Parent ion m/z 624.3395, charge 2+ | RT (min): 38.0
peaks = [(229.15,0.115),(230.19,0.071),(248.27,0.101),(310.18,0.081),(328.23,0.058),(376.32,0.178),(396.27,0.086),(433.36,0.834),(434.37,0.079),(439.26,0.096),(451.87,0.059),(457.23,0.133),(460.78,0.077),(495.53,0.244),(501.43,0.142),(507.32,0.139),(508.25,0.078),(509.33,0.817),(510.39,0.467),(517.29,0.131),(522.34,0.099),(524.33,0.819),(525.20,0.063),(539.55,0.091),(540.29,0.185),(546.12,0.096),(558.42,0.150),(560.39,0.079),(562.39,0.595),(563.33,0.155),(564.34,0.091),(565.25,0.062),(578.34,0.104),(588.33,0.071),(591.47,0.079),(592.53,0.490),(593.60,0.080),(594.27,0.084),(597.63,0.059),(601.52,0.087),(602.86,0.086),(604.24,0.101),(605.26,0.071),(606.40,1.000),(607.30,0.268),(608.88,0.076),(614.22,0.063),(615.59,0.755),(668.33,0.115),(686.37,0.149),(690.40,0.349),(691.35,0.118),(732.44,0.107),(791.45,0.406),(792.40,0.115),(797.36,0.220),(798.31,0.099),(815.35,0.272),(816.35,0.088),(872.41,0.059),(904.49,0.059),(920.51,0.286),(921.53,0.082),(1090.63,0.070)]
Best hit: EVVETQEGK[+229.1629]
Confidence: 0.99
Other possibilities: none
Mass error: +2.9 ppm | Explained intensity: 48% | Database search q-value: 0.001 | Taxon: Homo sapiens
Interpreted peaks:
- 229.15: b2
- 310.18: b3-H2O
- 328.23: b3
- 376.32: y1
- 396.27: y5++
- 433.36: y2
- 434.37: y2 iso1
- 439.26: b4-H2O
- 451.87: y6-H2O++
- 457.23: b4
- 460.78: y6++
- 540.29: b5-H2O
- 558.42: b5
- 562.39: y3
- 563.33: y3 iso1
- 615.59: precursor-H2O++
- 668.33: b6-H2O
- 686.37: b6
- 690.40: y4
- 691.35: y4 iso1
- 791.45: y5
- 792.40: y5 iso1
- 797.36: b7-H2O
- 798.31: b7-H2O iso1
- 815.35: b7
- 816.35: b7 iso1
- 872.41: b8
- 920.51: y6
- 921.53: y6 iso1

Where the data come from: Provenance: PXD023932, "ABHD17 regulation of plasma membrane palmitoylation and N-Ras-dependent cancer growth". The sample was obtained from Homo sapiens. Sample details: strain: OCI-AML3; material: cells. Digestion: trypsin. These are CID spectra. MS2 resolution: low (0.5 m/z tolerance).